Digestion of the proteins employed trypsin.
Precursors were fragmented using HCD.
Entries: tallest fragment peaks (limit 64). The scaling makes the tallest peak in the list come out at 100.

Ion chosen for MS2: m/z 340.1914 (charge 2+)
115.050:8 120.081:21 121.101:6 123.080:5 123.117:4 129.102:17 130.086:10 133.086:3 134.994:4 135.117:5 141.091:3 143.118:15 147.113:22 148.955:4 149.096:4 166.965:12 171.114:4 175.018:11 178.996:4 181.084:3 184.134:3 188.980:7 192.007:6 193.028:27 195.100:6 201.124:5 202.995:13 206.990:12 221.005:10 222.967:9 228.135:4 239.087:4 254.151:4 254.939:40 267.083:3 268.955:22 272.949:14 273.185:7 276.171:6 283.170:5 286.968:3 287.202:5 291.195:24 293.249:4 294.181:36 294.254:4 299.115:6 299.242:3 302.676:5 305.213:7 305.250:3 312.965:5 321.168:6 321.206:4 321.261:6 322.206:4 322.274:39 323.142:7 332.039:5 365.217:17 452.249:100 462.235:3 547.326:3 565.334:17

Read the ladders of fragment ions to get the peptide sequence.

The precursor is at m/z 340.1914, its charge is 2+, and its neutral mass is 678.368 Da.

From the C-terminus, the y series, with water plus one proton (19.018) as its origin:
y1 147.113: +128.095 = K
y2 294.181: +147.068 = F
y3 365.217: +71.036 = A
y4 452.249: +87.032 = S
y5 565.334: +113.085 = L/I
End of the y ladder to MH+: 114.04 = tentatively N, or G + G

Take a proton (1.007) as the start and read the b series from the N-terminus:
b? 115.050: +114.043 = tentatively N, or G + G
b? 228.135: +113.085 = L/I

Combined: <gap 114.043>LSAFK. These steps give only the mass of each gap. Read L as L or I.

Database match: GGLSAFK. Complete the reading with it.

114.043 Da is GG, whose residues add up to 114.043.
Calculated mass 678.370 Da; observed 678.368 Da.

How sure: firm, 98%
Peak labels:
  115.050 b_2
  120.081 F immonium
  129.102 y_1-H2O
  130.086 y_1-NH3
  147.113 y_1
  228.135 b_3
  276.171 y_2-H2O
  283.170 y_5 2+
  294.181 y_2
  302.676 y_6-H2O 2+
  365.217 y_3
  452.249 y_4
  547.326 y_5-H2O
  565.334 y_5